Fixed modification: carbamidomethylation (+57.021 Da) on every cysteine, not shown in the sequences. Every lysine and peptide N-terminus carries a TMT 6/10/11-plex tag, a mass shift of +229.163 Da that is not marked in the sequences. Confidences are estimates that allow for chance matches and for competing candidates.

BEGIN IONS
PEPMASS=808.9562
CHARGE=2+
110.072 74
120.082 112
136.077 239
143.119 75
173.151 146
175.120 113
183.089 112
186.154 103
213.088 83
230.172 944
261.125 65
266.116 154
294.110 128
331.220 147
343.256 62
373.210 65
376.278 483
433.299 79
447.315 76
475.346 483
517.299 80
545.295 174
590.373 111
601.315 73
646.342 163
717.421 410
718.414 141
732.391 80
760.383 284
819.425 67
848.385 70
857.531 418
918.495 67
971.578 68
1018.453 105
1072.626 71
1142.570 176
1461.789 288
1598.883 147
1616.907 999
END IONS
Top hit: EWTNPGLDVK (prob. 99%)
Mods: only the fixed ones | Formula: C68[13C]8H119N15[15N]2O21 | Calculated mass: 1615.8976 Da | Precursor mass error: +0.2 ppm | Neutral mass: 1615.898 Da
Peak identities: 1616.91 = precursor | 230.17 = cleaved tag | 475.35 = y2 | 376.28 = y1 | 857.53 = y6 | 760.38 = b4 | 1142.57 = b8 | 545.30 = b2 | 646.34 = b3 | 331.22 = a1 | 590.37 = y3 | 517.30 = a2 | 732.39 = a4 | 1072.63 = y8 | 971.58 = y7

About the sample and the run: This one is from Cupriavidus necator H16. Conditions of this sample: strain: H16; material: cells. Peptides were produced with trypsin as the protease. Instrument used: Q Exactive. Multiply charged fragments may be listed at their singly charged m/z, since the data were charge-deconvoluted.